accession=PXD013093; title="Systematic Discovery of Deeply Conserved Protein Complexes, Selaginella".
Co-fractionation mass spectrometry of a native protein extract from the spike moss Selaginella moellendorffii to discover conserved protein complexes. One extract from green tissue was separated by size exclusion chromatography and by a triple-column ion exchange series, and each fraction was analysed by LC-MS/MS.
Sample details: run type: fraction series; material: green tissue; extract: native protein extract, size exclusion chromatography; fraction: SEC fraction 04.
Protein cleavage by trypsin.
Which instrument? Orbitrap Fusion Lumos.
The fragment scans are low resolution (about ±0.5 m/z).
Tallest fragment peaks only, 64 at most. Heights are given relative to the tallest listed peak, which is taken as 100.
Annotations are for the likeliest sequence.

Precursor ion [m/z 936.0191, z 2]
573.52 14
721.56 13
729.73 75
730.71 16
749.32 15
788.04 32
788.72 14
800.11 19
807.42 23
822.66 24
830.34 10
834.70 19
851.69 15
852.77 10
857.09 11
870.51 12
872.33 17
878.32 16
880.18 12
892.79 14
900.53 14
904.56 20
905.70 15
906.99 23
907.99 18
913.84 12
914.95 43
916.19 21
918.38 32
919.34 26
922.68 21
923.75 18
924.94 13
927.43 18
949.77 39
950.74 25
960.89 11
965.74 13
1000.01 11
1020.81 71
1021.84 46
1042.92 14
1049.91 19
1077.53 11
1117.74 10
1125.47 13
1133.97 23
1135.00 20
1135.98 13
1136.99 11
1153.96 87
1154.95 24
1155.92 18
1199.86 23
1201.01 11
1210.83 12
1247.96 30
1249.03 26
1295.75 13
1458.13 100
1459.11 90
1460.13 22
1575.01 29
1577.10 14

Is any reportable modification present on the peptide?
Negative.

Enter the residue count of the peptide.
A total of 19 residues.

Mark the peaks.
573.52  y5
729.73  y7 +GV
892.79  y8 +Y
949.77  y9 +G
1020.81  y10 +A
1133.97  y11 +L
1247.96  y12 +N
1458.13  y14 +PL
822.66  y16 2+ +GE
872.33  y17 2+ +V
851.69  b9
922.68  b10 +A
1199.86  b13 +GYG
721.56  b8-NH3
834.70  b9-NH3
927.43  p-H2O 2+
730.71  y7 isotope
852.77  b9 isotope
950.74  y9 isotope
1021.84  y10 isotope
1135.00  y11 isotope
1201.01  b13 isotope
1249.03  y12 isotope
1459.11  y14 isotope

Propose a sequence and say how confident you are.
AGVGEPLNLAGYGVELALK (near certain)

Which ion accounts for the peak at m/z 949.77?
The peak at m/z 949.77 is assigned to y9, which represents the last 9 residues (GYGVELALK), charge 1+.

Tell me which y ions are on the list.
y5, y7, y8, y9, y10, y11, y12, y14, y16 and y17.

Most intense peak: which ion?
Assignment for m/z 1458.13: y14, i.e. the last 14 residues (PLNLAGYGVELALK), charge 1+.